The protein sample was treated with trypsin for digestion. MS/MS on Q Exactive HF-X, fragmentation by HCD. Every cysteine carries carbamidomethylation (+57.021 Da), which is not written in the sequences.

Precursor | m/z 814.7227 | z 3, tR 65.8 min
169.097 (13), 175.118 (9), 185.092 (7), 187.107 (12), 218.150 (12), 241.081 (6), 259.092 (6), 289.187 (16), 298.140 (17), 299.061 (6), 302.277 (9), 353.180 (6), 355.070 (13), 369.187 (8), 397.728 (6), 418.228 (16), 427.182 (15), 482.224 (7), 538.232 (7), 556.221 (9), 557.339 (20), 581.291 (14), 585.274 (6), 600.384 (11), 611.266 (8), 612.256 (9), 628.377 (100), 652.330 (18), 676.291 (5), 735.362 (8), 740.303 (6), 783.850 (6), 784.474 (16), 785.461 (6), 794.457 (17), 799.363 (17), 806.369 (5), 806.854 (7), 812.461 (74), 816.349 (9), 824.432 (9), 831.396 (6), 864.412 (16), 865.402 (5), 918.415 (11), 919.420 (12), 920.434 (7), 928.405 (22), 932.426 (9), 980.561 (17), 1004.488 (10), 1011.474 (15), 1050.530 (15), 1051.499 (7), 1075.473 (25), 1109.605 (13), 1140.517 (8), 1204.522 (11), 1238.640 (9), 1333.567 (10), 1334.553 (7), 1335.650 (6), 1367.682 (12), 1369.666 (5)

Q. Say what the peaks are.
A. [(218.15, "y2 +AK"), (289.19, "y3 +A"), (418.23, "y4 +E"), (581.29, "y5 +Y"), (652.33, "y6 +A"), (799.36, "y7 +M[+15.9949]"), (928.41, "y8 +E"), (1075.47, "y9 +F"), (1204.52, "y10 +E"), (1333.57, "y11 +E"), (557.34, "b5"), (628.38, "b6 +A"), (812.46, "b8 +PS"), (980.56, "b10 +PA"), (1109.61, "b11 +E"), (1238.64, "b12 +E"), (1367.68, "b13 +E"), (735.36, "y7-CH4SO"), (864.41, "y8-CH4SO"), (1011.47, "y9-CH4SO"), (1140.52, "y10-CH4SO"), (806.85, "y14-H2O^2"), (794.46, "b8-H2O"), (397.73, "b8-H2O^2"), (600.38, "a6"), (169.10, "internal AP"), (185.09, "internal PS"), (241.08, "internal EE-H2O"), (259.09, "internal EE"), (298.14, "internal PAE"), (353.18, "internal APSP"), (427.18, "internal PAEE"), (482.22, "internal PSPAE"), (556.22, "internal PAEEE"), (611.27, "internal PSPAEE")]

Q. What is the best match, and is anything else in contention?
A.
1. RVTSLAPSPAEEEFEM[+15.9949]AYEAAK [very strong, 99%]

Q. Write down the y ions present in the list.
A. y2, y3, y4, y5, y6, y7, y8, y9, y10 and y11.

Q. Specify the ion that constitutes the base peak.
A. Identity of m/z 628.377: b6 - the first 6 residues (RVTSLA), charge 1+.